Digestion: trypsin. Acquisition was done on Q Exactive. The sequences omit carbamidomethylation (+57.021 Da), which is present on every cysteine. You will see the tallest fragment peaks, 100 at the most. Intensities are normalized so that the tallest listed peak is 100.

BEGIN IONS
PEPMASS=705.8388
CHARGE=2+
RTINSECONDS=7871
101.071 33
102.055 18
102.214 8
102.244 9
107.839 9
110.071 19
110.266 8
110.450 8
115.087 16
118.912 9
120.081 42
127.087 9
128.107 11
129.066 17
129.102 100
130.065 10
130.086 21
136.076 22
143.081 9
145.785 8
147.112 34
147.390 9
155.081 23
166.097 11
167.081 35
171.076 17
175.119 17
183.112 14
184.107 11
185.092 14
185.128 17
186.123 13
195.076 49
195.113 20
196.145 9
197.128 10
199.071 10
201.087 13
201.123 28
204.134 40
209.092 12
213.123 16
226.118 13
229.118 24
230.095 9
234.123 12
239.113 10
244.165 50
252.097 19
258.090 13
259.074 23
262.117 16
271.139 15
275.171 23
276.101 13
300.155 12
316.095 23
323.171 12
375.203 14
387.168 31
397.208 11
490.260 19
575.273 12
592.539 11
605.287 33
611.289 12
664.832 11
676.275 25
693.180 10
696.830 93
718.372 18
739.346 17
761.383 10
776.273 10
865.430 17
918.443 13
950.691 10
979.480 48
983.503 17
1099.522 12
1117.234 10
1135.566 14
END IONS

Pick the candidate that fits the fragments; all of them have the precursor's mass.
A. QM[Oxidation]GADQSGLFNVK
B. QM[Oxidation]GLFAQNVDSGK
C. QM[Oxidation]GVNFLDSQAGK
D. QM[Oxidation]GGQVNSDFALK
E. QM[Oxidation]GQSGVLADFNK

Answer: C
Ion matches (b and y): 3 for A, 4 for B, 10 for C, 3 for D and 3 for E.

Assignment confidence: 99%
Fragment matches: a1 101.07, imm. F 120.08, y1-18 129.10, y1-17 130.09, y1 147.11, y2-18 186.12, y2 204.13, b2-18 258.09, b2-17 259.07, int. GVN 271.14, y3 275.17, b2 276.10, b3-17 316.10, int. NFL 375.20, y5 490.26, y6 605.29, b6-17 676.28, prec-18^2 696.83, y7 718.37, y8 865.43, y9 979.48, y11 1135.57